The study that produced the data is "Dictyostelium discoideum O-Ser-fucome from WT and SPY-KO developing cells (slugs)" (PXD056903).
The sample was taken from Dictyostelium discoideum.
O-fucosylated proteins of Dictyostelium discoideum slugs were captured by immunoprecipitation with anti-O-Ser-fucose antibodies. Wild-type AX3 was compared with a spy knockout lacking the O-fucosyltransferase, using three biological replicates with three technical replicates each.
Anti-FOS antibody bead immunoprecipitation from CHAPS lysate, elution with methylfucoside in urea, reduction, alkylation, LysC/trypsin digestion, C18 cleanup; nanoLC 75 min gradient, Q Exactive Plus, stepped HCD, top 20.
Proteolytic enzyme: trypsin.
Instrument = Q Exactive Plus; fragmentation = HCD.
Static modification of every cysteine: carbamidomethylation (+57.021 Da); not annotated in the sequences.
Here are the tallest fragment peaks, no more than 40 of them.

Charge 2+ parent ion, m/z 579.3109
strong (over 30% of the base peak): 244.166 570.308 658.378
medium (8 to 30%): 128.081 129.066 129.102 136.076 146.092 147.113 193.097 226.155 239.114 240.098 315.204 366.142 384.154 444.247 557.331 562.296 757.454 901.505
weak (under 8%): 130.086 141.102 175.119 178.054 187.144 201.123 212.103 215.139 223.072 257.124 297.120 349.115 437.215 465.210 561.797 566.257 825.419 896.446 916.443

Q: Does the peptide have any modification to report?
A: No reportable modification.

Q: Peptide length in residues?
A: Number of residues: 11.

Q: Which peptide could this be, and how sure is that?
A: QQGSVTLEAPK (almost certain, 99%)

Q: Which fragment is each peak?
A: y1-H2O = 129.102, y1-NH3 = 130.086, y1 = 147.113, internal-TL-CO = 187.144, internal-VT = 201.123, internal-TL = 215.139, y2-H2O = 226.155, b2-H2O = 239.114, b2-NH3 = 240.098, y2 = 244.166, b2 = 257.124, b3-NH3 = 297.120, y3 = 315.204, b4-NH3 = 384.154, y4 = 444.247, y5 = 557.331, precursor-H2O++ = 570.308, y6 = 658.378, y7 = 757.454, b8-H2O = 825.419, b9-H2O = 896.446, y9 = 901.505

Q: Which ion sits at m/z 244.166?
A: m/z 244.166 is y2: the last 2 residues (PK), charge 1+.

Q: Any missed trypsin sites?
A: No site was missed.

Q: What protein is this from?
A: Uncharacterized protein DDB_G0288133 (DDB_G0288133, Q54JD4), residues 173 to 183.

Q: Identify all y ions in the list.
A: y1, y2, y3, y4, y5, y6, y7 and y9.